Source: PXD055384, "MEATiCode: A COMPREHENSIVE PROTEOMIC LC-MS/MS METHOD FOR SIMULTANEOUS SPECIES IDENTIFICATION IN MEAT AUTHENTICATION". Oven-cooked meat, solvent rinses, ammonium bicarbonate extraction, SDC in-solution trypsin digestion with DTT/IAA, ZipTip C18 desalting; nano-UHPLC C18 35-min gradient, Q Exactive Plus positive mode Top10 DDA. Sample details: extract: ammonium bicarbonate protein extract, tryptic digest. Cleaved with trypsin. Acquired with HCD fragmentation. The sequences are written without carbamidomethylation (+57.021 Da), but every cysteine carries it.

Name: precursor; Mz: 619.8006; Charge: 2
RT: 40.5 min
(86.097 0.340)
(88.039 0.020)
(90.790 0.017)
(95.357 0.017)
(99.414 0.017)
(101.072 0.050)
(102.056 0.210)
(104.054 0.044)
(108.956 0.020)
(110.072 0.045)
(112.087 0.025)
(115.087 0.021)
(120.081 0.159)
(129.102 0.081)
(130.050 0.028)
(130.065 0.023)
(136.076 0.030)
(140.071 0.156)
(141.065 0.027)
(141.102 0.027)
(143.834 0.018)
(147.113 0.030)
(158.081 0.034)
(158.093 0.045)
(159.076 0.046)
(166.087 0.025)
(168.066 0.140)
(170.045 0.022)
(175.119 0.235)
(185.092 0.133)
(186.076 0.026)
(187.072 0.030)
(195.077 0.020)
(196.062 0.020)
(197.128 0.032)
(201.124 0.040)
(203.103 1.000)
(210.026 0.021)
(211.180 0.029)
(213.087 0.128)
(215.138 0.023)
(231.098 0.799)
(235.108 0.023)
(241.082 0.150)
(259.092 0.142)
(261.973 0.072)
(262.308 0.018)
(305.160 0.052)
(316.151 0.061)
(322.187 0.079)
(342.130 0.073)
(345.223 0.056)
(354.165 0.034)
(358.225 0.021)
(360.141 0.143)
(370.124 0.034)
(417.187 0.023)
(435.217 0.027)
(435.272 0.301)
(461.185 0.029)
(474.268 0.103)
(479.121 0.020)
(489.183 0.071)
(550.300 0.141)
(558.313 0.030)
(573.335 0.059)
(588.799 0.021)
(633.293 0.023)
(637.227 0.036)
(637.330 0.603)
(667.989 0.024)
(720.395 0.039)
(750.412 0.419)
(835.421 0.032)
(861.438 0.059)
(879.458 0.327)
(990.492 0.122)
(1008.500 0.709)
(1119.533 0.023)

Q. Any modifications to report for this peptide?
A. No, none.

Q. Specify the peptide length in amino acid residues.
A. Its length is 10 residues.

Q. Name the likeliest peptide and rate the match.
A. TEEELSDLFR (near certain)

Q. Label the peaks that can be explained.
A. imm L/I (86.10); imm D (88.04); imm E (102.06); imm R-NH3 (112.09); imm F (120.08); y1-NH3 (158.09); y1 (175.12); internal LS (201.12); a2 (203.10); b2-H2O (213.09); b2 (231.10); internal EE-H2O (241.08); internal EE (259.09); y2-NH3 (305.16); internal LSD (316.15); y2 (322.19); b3-H2O (342.13); b3 (360.14); y3 (435.27); a4 (461.19); b4 (489.18); y4 (550.30); y5 (637.33); y6 (750.41); y7 (879.46); y8-H2O (990.49); y8 (1008.50); y9-H2O (1119.53)

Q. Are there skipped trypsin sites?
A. No, none.

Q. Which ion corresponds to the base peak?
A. mz=203.103; ion=a2; description=the first 2 residues (TE), charge 1+, minus CO